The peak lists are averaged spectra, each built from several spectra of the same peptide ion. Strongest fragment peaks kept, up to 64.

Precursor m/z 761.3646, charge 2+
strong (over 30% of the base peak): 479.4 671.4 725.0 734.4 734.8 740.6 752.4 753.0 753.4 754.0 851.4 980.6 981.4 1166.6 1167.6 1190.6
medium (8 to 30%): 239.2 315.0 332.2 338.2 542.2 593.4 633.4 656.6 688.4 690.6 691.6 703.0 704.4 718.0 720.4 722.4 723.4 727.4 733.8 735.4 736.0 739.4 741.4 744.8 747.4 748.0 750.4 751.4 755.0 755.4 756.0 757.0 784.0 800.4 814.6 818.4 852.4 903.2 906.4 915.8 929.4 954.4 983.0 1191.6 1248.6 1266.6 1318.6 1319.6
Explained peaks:
mz,ion
1166.6,y9
752.4,precursor-H2O++
851.4,y7
980.6,y8
1190.6,b9
479.4,y4
1167.6,y9 isotope
671.4,b5
929.4,b7
338.2,b3-H2O
1191.6,b9 isotope
800.4,b6
722.4,y6
852.4,y7 isotope
542.2,b4
593.4,y5
332.2,y3
1318.6,b10
239.2,b2-H2O
1319.6,b10 isotope
1248.6,y10-NH3
704.4,y6-H2O
723.4,y6 isotope
633.4,y10++
Peptide candidates:
1) [+42.0106]-ITVWEEENFQGK (very high)
Mods: acetylation on the N-terminus
Theoretical neutral mass: 1520.7147 Da
Matched intensity: 40%
Bond coverage: 9 of 11
Order not fixed by the main ion series: I1-T2, G11-K12

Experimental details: Sample source (organism): Danio rerio. Frag. method: CID. Fragment m/z values are accurate only to about 0.5.